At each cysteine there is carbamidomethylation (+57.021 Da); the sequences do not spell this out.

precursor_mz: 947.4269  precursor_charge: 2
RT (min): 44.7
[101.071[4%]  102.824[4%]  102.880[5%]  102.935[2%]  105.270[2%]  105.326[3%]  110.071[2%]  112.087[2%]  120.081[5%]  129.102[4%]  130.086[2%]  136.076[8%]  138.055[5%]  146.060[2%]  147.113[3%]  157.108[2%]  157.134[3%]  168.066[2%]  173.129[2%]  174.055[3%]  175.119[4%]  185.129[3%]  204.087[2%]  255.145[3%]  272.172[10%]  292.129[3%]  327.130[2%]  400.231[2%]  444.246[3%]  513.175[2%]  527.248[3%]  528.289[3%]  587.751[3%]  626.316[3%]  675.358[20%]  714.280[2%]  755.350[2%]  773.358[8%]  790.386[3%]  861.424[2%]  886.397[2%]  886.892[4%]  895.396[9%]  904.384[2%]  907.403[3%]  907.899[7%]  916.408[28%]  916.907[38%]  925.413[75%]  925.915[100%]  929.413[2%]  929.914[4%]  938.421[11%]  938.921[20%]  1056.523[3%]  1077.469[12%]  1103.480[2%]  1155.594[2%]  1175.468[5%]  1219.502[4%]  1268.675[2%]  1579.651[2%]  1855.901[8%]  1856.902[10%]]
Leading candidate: ALYQAEAFTADFQQPR with a calcium ion in place of two protons (+37.947 Da); the site is not settled
Estimated confidence: 0.90
Source protein: Serine (or cysteine) peptidase inhibitor, clade A, member 3N (Serpina3n, G3X8T9); Measured neutral mass: 1892.839 Da
Matched peaks:
[101.071[4%][immonium Q]  102.824[4%][unassigned]  102.880[5%][unassigned]  102.935[2%][unassigned]  105.270[2%][unassigned]  105.326[3%][unassigned]  110.071[2%][unassigned]  112.087[2%][immonium R-NH3]  120.081[5%][immonium F]  129.102[4%][unassigned]  130.086[2%][unassigned]  136.076[8%][immonium Y]  138.055[5%][unassigned]  146.060[2%][unassigned]  147.113[3%][unassigned]  157.108[2%][y(1)-H2O]  157.134[3%][a(2)]  168.066[2%][unassigned]  173.129[2%][unassigned]  174.055[3%][unassigned]  175.119[4%][y(1)]  185.129[3%][b(2)]  204.087[2%][unassigned]  255.145[3%][y(2)-NH3]  272.172[10%][y(2)]  292.129[3%][unassigned]  327.130[2%][unassigned]  400.231[2%][y(3)]  444.246[3%][unassigned]  513.175[2%][unassigned]  527.248[3%][unassigned]  528.289[3%][y(4)]  587.751[3%][unassigned]  626.316[3%][unassigned]  675.358[20%][y(5)]  714.280[2%][b(6)]  755.350[2%][unassigned]  773.358[8%][y(6)-NH3]  790.386[3%][y(6)]  861.424[2%][y(7)]  886.397[2%][unassigned]  886.892[4%][unassigned]  895.396[9%][unassigned]  904.384[2%][unassigned]  907.403[3%][unassigned]  907.899[7%][unassigned]  916.408[28%][unassigned]  916.907[38%][unassigned]  925.413[75%][unassigned]  925.915[100%][unassigned]  929.413[2%][unassigned]  929.914[4%][unassigned]  938.421[11%][precursor-H2O(2+)]  938.921[20%][precursor-NH3(2+)]  1056.523[3%][unassigned]  1077.469[12%][unassigned]  1103.480[2%][unassigned]  1155.594[2%][unassigned]  1175.468[5%][unassigned]  1219.502[4%][b(11)]  1268.675[2%][unassigned]  1579.651[2%][unassigned]  1855.901[8%][unassigned]  1856.902[10%][unassigned]]

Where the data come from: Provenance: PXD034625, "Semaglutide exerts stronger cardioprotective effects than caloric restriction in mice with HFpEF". Organism of origin: Mus musculus. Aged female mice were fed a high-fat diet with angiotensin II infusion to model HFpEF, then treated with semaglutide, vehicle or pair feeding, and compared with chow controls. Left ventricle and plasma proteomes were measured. Sample conditions: material: blood plasma. Peptides were produced with trypsin as the protease. Ions fragmented via HCD.